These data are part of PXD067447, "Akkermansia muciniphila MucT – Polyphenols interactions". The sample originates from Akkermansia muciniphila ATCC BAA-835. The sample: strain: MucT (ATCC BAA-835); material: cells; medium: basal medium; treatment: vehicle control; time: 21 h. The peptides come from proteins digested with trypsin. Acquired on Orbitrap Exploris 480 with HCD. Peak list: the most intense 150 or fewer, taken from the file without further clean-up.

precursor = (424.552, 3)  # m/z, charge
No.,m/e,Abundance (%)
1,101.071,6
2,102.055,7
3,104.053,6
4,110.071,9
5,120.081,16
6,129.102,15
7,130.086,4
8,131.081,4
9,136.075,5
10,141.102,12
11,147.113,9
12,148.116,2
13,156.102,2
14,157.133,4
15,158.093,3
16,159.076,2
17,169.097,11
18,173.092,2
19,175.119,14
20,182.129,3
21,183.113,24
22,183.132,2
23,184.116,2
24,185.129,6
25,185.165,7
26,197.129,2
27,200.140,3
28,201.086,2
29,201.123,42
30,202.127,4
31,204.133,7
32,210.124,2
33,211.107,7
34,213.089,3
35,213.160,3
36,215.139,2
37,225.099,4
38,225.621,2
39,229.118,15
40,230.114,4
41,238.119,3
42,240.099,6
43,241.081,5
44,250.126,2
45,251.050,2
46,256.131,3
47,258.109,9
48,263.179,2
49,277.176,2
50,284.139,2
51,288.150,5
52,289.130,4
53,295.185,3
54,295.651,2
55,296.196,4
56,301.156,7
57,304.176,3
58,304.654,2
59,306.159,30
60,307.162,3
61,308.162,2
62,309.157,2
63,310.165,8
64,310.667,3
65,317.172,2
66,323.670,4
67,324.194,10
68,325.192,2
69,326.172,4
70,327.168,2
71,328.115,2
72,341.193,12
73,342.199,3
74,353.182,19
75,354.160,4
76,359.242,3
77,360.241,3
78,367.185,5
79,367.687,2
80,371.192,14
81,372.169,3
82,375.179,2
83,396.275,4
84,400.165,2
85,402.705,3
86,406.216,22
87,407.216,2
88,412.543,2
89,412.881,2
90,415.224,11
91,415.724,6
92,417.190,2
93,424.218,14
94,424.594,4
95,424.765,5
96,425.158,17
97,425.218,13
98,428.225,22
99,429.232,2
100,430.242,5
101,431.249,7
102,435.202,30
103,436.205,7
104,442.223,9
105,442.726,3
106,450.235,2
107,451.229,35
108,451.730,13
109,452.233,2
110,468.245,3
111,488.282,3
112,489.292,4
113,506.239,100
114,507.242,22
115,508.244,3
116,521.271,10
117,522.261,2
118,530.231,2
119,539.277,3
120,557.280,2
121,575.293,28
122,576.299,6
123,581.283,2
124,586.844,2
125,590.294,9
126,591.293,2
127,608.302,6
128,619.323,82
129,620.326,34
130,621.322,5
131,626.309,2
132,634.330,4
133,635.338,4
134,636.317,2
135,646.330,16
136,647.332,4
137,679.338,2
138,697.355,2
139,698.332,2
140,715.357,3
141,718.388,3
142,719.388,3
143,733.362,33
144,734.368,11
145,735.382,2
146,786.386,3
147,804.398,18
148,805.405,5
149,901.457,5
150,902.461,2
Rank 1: QEIPASAFSHGK
Confidence: high, 99%
Modified residues: none; Chemical formula: C56H86N16O18; Calculated mass: 1270.6306 Da; Intensity explained: 37%; Bonds covered: 10 of 11; Protein match: Sulfatase (Amuc_0451, B2UNH7); Protein positions: 705-716; Protein's organism: Akkermansia muciniphila; Stretches of unproven order: Q1-E2
Peak labels:
y1 147.113
y2 204.133
y3 341.193
y4 428.225
y5 575.293
y5(2+) 288.150
y6 646.330
y6(2+) 323.670
y7 733.362
y7(2+) 367.185
y8 804.398
y8(2+) 402.705
y9 901.457
y9(2+) 451.229
y9(3+) 301.156
b2 258.109
b3 371.192
b4 468.245
b5 539.277
b6 626.309
b7 697.355
y1-18 129.102
y1-17 130.086
y5-18 557.280
y7-18 715.357
y8-18 786.386
y9-18(2+) 442.223
b2-18 240.099
b2-17 241.081
b3-18 353.182
b4-18 450.235
b5-18 521.271
b6-18 608.302
b7-18 679.338
a1 101.071
a2 230.114
internal-PAS-18 238.119
internal-PAS 256.131
internal-PASA 327.168
internal-FSH 372.169
immonium E 102.055
immonium H 110.071
immonium F 120.081
y1 13C 148.116
y3 13C 342.199
y7(2+) 13C 367.687
y4 13C 429.232
y9-18(2+) 13C 442.726
y9(2+) 13C 451.730
y9(2+) 13C2 452.233
y5 13C 576.299
y6 13C 647.332
y7 13C 734.368
y8 13C 805.405
y9 13C 902.461